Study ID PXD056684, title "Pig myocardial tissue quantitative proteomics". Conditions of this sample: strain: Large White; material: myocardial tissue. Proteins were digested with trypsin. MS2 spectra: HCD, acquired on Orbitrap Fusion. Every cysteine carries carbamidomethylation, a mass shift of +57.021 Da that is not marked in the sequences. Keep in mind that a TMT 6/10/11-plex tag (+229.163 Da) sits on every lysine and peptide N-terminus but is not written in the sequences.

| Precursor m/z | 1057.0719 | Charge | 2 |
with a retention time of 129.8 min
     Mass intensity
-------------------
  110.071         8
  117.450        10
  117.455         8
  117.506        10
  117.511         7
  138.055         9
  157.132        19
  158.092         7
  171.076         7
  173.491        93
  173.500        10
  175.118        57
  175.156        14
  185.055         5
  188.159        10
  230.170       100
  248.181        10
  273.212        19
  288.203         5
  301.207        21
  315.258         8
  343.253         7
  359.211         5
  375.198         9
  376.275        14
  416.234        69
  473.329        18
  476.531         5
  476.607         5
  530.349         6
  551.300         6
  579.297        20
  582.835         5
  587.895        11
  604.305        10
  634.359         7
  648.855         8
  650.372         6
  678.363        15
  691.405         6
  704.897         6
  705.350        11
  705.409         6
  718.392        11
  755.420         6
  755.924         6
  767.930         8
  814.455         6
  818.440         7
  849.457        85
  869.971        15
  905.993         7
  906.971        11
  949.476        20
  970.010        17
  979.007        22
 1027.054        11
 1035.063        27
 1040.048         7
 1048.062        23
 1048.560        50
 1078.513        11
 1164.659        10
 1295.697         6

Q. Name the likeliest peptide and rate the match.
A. ADYVKEMLTTQAER
Chance of being right: 0.99

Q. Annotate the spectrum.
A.
158.092 → y1-NH3
175.118 → y1
230.170 → cleaved tag
273.212 → a1
301.207 → b1
375.198 → y3
416.234 → b2
551.300 → a3
579.297 → b3
604.305 → y5
650.372 → a4
678.363 → b4
704.897 → b8 2+
705.350 → y6
718.392 → y10 2+
755.420 → b9 2+
755.924 → b9 2+ iso1
767.930 → y11 2+
818.440 → y7
849.457 → y12 2+
869.971 → b11 2+
906.971 → y13 2+
949.476 → y8
970.010 → b13 2+
1048.062 → prec-H2O 2+
1048.560 → prec-NH3 2+
1078.513 → y9
1164.659 → b6
1295.697 → b7

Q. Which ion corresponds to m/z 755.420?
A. The signal at m/z 755.420 is annotated b9 2+: the first 9 residues (ADYVKEMLT), charge 2+.